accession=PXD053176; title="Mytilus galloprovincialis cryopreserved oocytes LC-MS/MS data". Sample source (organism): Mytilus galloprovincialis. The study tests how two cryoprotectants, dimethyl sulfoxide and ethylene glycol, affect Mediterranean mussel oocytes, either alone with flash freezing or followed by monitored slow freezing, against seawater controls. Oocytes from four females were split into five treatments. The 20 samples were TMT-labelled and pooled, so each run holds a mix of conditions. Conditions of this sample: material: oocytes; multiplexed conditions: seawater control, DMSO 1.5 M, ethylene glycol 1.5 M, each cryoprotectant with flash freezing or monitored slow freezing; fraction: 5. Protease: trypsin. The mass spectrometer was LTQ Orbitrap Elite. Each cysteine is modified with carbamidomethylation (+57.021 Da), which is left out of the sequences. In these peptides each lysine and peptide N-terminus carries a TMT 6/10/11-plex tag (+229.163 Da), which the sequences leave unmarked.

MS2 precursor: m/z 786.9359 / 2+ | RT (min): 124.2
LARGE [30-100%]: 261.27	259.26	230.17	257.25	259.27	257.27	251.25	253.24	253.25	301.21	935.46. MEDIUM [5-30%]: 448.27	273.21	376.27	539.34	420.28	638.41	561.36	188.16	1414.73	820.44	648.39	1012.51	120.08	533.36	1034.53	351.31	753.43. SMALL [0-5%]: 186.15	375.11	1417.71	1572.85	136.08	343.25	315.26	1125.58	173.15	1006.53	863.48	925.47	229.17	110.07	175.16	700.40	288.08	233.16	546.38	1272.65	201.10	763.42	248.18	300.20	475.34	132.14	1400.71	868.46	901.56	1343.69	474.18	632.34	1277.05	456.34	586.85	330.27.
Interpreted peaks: cleaved tag 230.17; b1 301.21; b7 935.46; b2 448.27; a1 273.21; y1 376.27; y2 539.34; a2 420.28; y3 638.41; b3 561.36; b6 820.44; b4 648.39; y7 1012.51; imm(F) 120.08; a3 533.36; b8 1034.53; y4 753.43; int SGDD 375.11; imm(Y) 136.08; y6 925.47; int GDD 288.08; y9 1272.65; y5 868.46
Rank 1: AFLSGDDVYK [0.99]
PTMs: only the fixed ones; Molecular formula: C67[13C]8H115N13[15N]2O21; Calculated mass: 1571.8601 Da; Precursor mass error: -1.8 ppm; Matched intensity: 34%; Backbone bonds with an ion: 9 of 9; Species: Mytilus galloprovincialis; Measured neutral mass: 1571.857 Da; Order not shown by the fragments: none